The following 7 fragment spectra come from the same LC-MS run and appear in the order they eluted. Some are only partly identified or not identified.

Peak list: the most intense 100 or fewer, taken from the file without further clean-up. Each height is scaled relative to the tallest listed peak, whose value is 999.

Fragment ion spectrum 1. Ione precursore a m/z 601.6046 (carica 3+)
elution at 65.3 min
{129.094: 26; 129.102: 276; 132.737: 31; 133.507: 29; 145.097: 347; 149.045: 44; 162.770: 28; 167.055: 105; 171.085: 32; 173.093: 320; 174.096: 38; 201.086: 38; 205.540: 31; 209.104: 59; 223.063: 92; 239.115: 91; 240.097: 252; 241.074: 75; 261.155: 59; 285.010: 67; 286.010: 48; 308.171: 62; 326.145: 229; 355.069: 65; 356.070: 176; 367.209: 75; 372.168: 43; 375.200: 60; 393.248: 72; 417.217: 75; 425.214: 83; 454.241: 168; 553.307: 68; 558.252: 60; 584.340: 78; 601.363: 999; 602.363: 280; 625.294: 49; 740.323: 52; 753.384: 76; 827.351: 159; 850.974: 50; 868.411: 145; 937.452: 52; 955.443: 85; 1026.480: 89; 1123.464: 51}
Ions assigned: no ion series assigned
Possible peptides: unidentified

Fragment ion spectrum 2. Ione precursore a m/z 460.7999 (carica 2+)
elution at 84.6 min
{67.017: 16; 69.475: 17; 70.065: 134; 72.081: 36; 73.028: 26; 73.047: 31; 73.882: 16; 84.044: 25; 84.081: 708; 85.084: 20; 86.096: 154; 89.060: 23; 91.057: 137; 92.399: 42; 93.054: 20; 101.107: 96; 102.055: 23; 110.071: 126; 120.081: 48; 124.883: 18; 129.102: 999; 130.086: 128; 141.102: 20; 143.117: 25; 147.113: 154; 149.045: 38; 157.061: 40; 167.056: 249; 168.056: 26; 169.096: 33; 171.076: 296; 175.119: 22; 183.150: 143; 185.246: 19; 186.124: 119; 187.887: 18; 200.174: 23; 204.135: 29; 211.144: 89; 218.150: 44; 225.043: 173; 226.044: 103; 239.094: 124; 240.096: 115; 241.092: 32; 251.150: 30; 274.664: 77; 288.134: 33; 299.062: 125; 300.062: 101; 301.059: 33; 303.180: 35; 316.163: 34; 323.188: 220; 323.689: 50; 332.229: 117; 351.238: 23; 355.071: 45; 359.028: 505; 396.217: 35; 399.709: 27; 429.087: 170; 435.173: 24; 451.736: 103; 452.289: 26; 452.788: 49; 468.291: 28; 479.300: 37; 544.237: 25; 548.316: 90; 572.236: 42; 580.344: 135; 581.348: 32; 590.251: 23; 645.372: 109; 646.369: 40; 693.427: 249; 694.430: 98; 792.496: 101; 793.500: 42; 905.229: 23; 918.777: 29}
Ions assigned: 147.113 [y1] | 332.229 [y2] | 479.300 [y3] | 580.344 [y4] | 693.427 [y5] | 792.496 [y6] | 129.102 [y1-H2O] | 130.086 [y1-NH3] | 211.144 [b2-NH3] | 101.107 [a1] | 200.174 [a2] | 452.289 [p-NH3(2+)] | 72.081 [Imm-V] | 84.081 [Imm-K-NH3] | 86.096 [Imm-L/I] | 120.081 [Imm-F] | 85.084 [Imm-K-NH3 M+1] | 581.348 [y4 M+1] | 694.430 [y5 M+1] | 793.500 [y6 M+1]
Possible peptides:
1. KVITFK[Carbamidomethyl]K	0.75
2. something unlisted	0.25

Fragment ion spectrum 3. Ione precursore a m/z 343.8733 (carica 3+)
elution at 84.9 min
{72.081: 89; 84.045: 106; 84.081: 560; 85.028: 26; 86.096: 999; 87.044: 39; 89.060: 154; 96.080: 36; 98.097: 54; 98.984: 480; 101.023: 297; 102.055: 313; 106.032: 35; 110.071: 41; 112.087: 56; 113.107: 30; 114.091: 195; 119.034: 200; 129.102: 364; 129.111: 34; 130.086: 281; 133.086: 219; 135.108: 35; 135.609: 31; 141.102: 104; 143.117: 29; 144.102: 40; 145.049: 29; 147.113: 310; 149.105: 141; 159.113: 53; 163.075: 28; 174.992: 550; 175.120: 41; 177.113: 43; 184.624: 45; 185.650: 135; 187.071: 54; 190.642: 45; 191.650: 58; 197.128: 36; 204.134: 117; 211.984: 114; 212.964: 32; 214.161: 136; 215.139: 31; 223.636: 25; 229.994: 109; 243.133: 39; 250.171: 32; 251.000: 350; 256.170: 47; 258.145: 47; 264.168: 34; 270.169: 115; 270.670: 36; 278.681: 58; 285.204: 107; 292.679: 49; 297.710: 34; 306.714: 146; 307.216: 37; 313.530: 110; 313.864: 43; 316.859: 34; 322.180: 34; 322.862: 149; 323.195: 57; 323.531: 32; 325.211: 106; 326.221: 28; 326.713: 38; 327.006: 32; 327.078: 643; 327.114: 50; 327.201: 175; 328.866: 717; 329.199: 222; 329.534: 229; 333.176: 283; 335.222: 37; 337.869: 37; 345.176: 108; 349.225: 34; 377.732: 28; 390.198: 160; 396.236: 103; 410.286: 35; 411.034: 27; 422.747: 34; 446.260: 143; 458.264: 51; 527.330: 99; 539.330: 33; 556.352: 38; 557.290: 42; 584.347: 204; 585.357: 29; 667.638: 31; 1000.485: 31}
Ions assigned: 147.113 [y1] | 333.176 [y3] | 446.260 [y4] | 223.636 [y4(2+)] | 285.204 [b2] | 584.347 [b4] | 292.679 [b4(2+)] | 349.225 [b5(2+)] | 377.732 [b6(2+)] | 129.102 [y1-H2O] | 130.086 [y1-NH3] | 258.145 [y2-H2O] | 190.642 [b3-H2O(2+)] | 129.111 [a1] | 556.352 [a4] | 337.869 [p-H2O(3+)] | 84.045 [Imm-E-H2O] | 84.081 [Imm-K-NH3] | 86.096 [Imm-L/I] | 102.055 [Imm-E] | 112.087 [Imm-R-NH3]
Possible peptides:
1. RKLE[Carbamidomethyl]LGEK	0.35
2. RK[Carbamidomethyl]LELGEK	0.20
3. something unlisted	0.45

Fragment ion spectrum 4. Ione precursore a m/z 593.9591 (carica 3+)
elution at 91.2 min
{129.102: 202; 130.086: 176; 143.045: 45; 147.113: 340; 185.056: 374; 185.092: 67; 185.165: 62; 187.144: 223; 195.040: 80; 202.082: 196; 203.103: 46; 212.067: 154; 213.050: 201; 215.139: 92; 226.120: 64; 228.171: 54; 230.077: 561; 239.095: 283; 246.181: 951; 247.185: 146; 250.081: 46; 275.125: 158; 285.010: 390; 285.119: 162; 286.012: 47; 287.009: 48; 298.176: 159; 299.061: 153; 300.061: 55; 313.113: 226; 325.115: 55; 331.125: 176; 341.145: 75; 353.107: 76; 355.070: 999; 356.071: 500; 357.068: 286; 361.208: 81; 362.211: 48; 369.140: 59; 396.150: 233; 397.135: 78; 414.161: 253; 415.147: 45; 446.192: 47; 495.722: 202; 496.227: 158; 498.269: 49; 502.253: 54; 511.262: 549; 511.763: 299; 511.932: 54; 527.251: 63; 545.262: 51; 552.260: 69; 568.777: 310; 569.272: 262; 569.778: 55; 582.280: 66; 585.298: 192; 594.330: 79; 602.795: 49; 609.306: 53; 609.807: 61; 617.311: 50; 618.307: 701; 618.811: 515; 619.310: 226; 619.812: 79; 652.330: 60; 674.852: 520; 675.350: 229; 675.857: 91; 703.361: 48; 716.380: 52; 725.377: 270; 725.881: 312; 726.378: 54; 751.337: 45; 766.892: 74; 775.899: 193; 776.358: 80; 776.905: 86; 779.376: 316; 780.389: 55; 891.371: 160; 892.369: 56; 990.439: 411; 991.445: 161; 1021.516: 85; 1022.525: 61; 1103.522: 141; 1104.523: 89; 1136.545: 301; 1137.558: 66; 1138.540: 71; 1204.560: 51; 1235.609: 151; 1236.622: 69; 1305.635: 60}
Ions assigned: 147.113 [y1] | 246.181 [y2] | 361.208 [y3] | 498.269 [y4] | 585.298 [y5] | 779.376 [y7] | 1021.516 [y9] | 511.262 [y9(2+)] | 1136.545 [y10] | 568.777 [y10(2+)] | 1235.609 [y11] | 618.307 [y11(2+)] | 674.852 [y12(2+)] | 725.377 [y13(2+)] | 775.899 [y14(2+)] | 230.077 [b2] | 331.125 [b3] | 129.102 [y1-H2O] | 130.086 [y1-NH3] | 228.171 [y2-H2O] | 502.253 [y9-H2O(2+)] | 609.306 [y11-H2O(2+)] | 766.892 [y14-H2O(2+)] | 212.067 [b2-H2O] | 213.050 [b2-NH3] | 313.113 [b3-H2O] | 414.161 [b4-H2O] | 415.147 [b4-NH3] | 527.251 [b5-H2O] | 202.082 [a2] | 185.092 [int(TT-H2O)] | 187.144 [int(TI-CO)] | 203.103 [int(TT)] | 215.139 [int(TI)] | 247.185 [y2 M+1] | 511.763 [y9(2+) M+1] | 609.807 [y11-H2O(2+) M+1] | 618.811 [y11(2+) M+1] | 619.310 [y11(2+) M+2] | 619.812 [y11(2+) M+3] | 675.350 [y12(2+) M+1] | 675.857 [y12(2+) M+2] | 725.881 [y13(2+) M+1] | 726.378 [y13(2+) M+2] | 1022.525 [y9 M+1] | 1137.558 [y10 M+1] | 1236.622 [y11 M+1]
Possible peptides:
1. DNTTIVDGK[Carbamidomethyl]GHSHDVK	0.45
2. DNTTIVDGKGH[Carbamidomethyl]SHDVK	0.30
3. something unlisted	0.25

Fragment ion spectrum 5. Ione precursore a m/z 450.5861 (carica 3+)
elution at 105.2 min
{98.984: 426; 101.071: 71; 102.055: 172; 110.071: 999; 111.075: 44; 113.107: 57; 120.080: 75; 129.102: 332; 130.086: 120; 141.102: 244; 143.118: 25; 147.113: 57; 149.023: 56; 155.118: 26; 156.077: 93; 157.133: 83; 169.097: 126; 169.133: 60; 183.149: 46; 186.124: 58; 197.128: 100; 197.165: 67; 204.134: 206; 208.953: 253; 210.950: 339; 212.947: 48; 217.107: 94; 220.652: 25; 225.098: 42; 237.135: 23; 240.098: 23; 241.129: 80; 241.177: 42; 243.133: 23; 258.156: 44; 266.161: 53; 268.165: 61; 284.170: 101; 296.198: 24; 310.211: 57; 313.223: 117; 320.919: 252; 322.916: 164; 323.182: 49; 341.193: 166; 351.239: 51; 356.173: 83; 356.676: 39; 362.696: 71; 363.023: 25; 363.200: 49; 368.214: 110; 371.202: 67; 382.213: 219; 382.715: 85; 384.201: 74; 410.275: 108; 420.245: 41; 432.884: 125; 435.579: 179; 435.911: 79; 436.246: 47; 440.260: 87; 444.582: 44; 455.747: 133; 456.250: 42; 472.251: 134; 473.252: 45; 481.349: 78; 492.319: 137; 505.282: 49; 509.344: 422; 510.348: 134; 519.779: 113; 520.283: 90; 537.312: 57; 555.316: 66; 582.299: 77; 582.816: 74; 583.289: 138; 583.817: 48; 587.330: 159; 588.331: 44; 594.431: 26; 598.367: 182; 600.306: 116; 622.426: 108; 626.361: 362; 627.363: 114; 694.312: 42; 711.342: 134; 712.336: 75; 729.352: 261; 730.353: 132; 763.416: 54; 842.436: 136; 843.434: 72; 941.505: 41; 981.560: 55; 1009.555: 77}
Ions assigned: 147.113 [y1] | 341.193 [y2] | 440.260 [y3] | 587.330 [y4] | 362.696 [y5(2+)] | 258.156 [b2] | 626.361 [b6] | 763.416 [b7] | 382.213 [b7(2+)] | 455.747 [b8(2+)] | 1009.555 [b9] | 505.282 [b9(2+)] | 129.102 [y1-H2O] | 130.086 [y1-NH3] | 323.182 [y2-H2O] | 241.129 [b2-NH3] | 537.312 [b5-H2O] | 598.367 [a6] | 981.560 [a9] | 444.582 [p-H2O(3+)] | 356.173 [int(AHF)] | 384.201 [int(HFV)] | 110.071 [Imm-H] | 120.080 [Imm-F] | 111.075 [Imm-H M+1] | 363.200 [y5(2+) M+1] | 382.715 [b7(2+) M+1] | 456.250 [b8(2+) M+1] | 588.331 [y4 M+1] | 627.363 [b6 M+1]
Possible peptides:
1. TRPLSAHFVH[Carbamidomethyl]K	0.75
2. something unlisted	0.25

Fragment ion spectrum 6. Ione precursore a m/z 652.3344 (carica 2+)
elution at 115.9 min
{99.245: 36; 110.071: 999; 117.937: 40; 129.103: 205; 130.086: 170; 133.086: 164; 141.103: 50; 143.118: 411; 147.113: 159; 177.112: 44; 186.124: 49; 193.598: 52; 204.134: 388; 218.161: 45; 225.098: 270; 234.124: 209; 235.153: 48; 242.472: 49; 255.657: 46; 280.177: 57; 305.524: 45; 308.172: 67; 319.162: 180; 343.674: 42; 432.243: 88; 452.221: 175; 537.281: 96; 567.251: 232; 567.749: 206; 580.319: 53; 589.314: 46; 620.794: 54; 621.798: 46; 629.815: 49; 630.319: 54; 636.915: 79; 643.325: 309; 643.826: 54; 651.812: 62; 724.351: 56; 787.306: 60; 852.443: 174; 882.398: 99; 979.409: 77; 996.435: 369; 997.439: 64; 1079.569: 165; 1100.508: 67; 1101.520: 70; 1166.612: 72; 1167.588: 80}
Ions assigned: 147.113 [y1] | 319.162 [y2] | 432.243 [y3] | 724.351 [y5] | 852.443 [y6] | 1079.569 [y8] | 1166.612 [y9] | 225.098 [b2] | 452.221 [b4] | 580.319 [b5] | 129.103 [y1-H2O] | 130.086 [y1-NH3] | 643.325 [p-H2O(2+)] | 110.071 [Imm-H] | 643.826 [p-H2O(2+) M+1]
Possible peptides:
1. HSNIKYELD[Carbamidomethyl]K	0.75
2. something unlisted	0.25

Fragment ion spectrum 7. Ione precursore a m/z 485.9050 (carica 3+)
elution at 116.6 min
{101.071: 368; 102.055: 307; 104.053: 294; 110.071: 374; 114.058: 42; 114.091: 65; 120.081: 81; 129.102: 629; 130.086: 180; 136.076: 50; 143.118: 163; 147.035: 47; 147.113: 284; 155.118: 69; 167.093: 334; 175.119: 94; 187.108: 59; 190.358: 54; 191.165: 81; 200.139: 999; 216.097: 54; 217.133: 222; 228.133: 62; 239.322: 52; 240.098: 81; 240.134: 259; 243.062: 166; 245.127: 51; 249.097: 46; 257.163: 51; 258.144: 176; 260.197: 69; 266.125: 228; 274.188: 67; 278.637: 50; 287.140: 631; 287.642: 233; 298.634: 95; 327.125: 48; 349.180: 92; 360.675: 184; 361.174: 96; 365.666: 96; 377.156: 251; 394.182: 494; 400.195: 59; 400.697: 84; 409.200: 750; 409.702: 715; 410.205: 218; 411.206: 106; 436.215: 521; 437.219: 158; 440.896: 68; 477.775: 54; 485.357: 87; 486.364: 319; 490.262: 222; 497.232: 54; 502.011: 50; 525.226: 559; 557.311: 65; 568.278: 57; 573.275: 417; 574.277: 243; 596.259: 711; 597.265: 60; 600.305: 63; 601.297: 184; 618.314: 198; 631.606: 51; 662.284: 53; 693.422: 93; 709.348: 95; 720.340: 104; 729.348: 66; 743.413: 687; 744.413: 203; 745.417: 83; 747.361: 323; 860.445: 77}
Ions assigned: 147.113 [y1] | 490.262 [y4] | 618.314 [y5] | 747.361 [y6] | 860.445 [y7] | 266.125 [b2] | 394.182 [b3] | 525.226 [b4] | 596.259 [b5] | 298.634 [b5(2+)] | 709.348 [b6] | 129.102 [y1-H2O] | 130.086 [y1-NH3] | 257.163 [y2-H2O] | 258.144 [y2-NH3] | 600.305 [y5-H2O] | 601.297 [y5-NH3] | 729.348 [y6-H2O] | 365.666 [y6-NH3(2+)] | 377.156 [b3-NH3] | 167.093 [a1] | 497.232 [a4] | 101.071 [Imm-Q] | 102.055 [Imm-E] | 104.053 [Imm-M] | 110.071 [Imm-H] | 597.265 [b5 M+1]
Possible peptides:
1. [Carbamidomethyl]-HAQMALEQSQQK	0.50
2. H[Carbamidomethyl]AQMALEQSQQK	0.20
3. something unlisted	0.30

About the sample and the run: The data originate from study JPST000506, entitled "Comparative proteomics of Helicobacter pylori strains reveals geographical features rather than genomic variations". Sample details: organism: Helicobacter pylori. Protease used: trypsin.